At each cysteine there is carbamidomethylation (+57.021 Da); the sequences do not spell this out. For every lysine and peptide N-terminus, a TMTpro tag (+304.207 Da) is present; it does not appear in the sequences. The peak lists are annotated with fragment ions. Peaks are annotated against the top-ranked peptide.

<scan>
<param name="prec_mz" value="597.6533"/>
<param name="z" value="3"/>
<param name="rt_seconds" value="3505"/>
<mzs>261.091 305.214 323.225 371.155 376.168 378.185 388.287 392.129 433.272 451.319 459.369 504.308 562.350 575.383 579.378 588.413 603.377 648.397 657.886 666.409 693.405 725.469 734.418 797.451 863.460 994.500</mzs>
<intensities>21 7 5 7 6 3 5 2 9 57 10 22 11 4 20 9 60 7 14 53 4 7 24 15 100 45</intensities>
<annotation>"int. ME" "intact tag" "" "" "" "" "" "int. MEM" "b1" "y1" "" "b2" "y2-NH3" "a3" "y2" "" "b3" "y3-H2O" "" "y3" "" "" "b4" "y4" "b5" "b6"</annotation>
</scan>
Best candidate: QAVMEMMSQK
Assignment confidence: firm
Modified residues: only the fixed ones
Theoretical neutral mass: 1789.9386 Da
Mass error: -0.3 ppm
Share of listed intensity explained: 87%
Bond coverage: 9 of 9
Stretches of unproven order: none

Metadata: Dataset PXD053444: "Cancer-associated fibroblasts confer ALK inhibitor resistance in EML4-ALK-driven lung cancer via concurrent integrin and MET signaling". Species: Homo sapiens. Recorded for this sample: run type: fraction series; extract: whole proteome (no phospho-enrichment); tmt channels: vehicle (DMSO) or ALK inhibitor (AL1), monoculture or coculture with fibroblasts, 4 replicates each; fraction: 22. The peptides result from digestion with trypsin. The instrument used was Q Exactive.